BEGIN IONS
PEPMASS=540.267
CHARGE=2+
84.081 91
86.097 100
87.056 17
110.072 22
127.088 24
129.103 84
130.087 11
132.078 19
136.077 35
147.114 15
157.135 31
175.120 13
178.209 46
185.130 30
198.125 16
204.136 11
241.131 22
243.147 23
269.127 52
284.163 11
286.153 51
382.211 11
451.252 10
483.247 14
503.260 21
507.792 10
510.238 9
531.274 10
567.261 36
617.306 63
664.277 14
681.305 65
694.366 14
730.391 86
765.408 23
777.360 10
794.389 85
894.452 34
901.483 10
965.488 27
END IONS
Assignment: KGVNNM[Oxidation]C[Carbamidomethyl]LK [fairly high, 90%]
Modified residues: oxidation on M6 and carbamidomethylation on C7 | Theoretical neutral mass: 1078.5263 Da | Explained intensity: 45% | Precursor neutral mass: 1078.519 Da | Stretches of unproven order: K1-G2, V3-N4, M6-L8
Identified fragments:
84.081 K-NH3 immonium
86.097 L/I immonium
87.056 N immonium
129.103 y1-H2O
130.087 y1-NH3
147.114 y1
382.211 b4-NH3
503.260 y4-CH4SO
531.274 precursor-H2O(2+)
567.261 y4
617.306 y5-CH4SO
664.277 y5-NH3
681.305 y5
894.452 y7

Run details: Sample organism: Borreliella burgdorferi. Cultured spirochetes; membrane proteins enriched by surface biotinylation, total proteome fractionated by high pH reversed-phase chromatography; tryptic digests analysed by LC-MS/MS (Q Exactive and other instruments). Experimental condition: run type: fraction series; strain: B31-5A4; extract: total proteome, high pH reversed-phase fractionation; fraction: fraction 11.